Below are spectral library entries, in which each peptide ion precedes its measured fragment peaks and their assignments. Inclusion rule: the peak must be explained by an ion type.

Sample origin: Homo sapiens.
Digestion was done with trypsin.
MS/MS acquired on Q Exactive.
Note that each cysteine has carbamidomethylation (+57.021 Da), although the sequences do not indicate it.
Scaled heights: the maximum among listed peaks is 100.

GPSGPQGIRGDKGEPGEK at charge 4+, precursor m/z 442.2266
127.087,100 "a2"
129.102,22 "y1-H2O"
130.087,15 "y1-NH3"
145.061,10 "SG internal"
147.113,18 "y1"
155.081,59 "b2"
215.618,3 "y4^2"
224.103,13 "b3-H2O"
226.119,15 "PQ internal"
242.114,9 "b3"
283.141,4 "GPQ internal"
284.125,11 "GEP internal"
333.177,8 "y3"
412.221,4 "y4-H2O"
427.969,3 "y17^4"
428.222,4 "y17^4 13C"
430.229,68 "y4"
489.923,73 "y14^3"
508.932,19 "y15^3"
536.776,3 "y10^2"
537.943,18 "y16^3"
541.263,4 "y5-H2O"
604.305,3 "b13^2"
612.818,5 "y12-H2O^2"
616.295,5 "y6"
621.824,71 "y12^2"
676.852,9 "y13-H2O^2"
677.340,23 "y13-NH3^2"
685.855,46 "y13^2"
726.381,7 "y7-H2O"
734.376,24 "y14^2"
744.387,3 "y7"
762.893,4 "y15^2"
ID confidence: 99%

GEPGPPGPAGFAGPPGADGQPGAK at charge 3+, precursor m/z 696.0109
147.112,3 "y1"
155.081,22 "PG internal"
159.076,3 "a2"
187.071,5 "b2"
226.118,10 "QP internal"
252.134,8 "PGP internal"
283.141,3 "GQP internal"
309.156,4 "GPPG internal"
323.172,3 "PGPA internal"
341.145,9 "b4"
372.224,42 "y4"
380.195,4 "PGPAG internal"
406.209,9 "PGPPG internal"
420.225,3 "PPGPA internal"
438.195,9 "b5"
449.224,24 "y10^2"
497.750,71 "y11^2"
557.304,17 "y6"
672.331,10 "y7"
743.369,8 "y8"
800.388,23 "y9"
817.388,6 "b10"
873.432,6 "y20^2"
897.441,100 "y10"
964.452,6 "b11"
994.497,18 "y11"
1035.488,6 "b12"
1051.512,12 "y12"
1074.500,7 "b13-H2O"
1092.509,29 "b13"
1122.557,5 "y13"
ID confidence: 90%